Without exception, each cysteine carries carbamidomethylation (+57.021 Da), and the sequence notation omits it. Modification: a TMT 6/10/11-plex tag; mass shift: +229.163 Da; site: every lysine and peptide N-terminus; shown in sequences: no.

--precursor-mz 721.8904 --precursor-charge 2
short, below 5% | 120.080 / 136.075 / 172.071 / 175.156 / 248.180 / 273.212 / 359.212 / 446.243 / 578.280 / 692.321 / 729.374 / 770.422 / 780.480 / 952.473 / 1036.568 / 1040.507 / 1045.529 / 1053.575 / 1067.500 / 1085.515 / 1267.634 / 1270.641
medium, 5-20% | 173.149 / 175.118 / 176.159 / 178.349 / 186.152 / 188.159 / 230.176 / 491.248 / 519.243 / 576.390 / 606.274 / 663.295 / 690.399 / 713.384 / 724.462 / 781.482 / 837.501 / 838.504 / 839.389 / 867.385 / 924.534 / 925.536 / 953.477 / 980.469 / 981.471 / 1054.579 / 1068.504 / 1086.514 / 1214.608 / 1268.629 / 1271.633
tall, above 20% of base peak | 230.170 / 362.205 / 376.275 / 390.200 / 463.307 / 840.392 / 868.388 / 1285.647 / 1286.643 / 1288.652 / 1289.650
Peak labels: y1 376.275, y2 463.307, y3 576.390, y5 780.480, y6 837.501, y7 924.534, y8 1053.575, b1 390.200, b2 519.243, b3 606.274, b4 663.295, b6 867.385, b7 980.469, b8 1067.500, a1 362.205, a2 491.248, a3 578.280, a6 839.389, a7 952.473, imm(F) 120.080, cleaved tag 230.170
First choice: CESGGFLSK
ID confidence: confident
Alternative assignments: none
Mods: only the fixed ones
Elemental formula: C57[13C]8H105N13[15N]2O19S
Error: +1.5 ppm
Matched intensity: 44%
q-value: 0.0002
Measured neutral mass: 1441.766 Da
Residues the ladder does not order: G5-F6

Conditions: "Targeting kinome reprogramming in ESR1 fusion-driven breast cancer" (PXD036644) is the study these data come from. Species listed for the study: Homo sapiens and Mus musculus. The sample: material: patient-derived xenograft tumor; clinical group: ER-positive breast cancer; fraction: 04. Protein digestion was performed with trypsin. The measurements used LTQ Orbitrap as the mass spectrometer and HCD for fragmentation.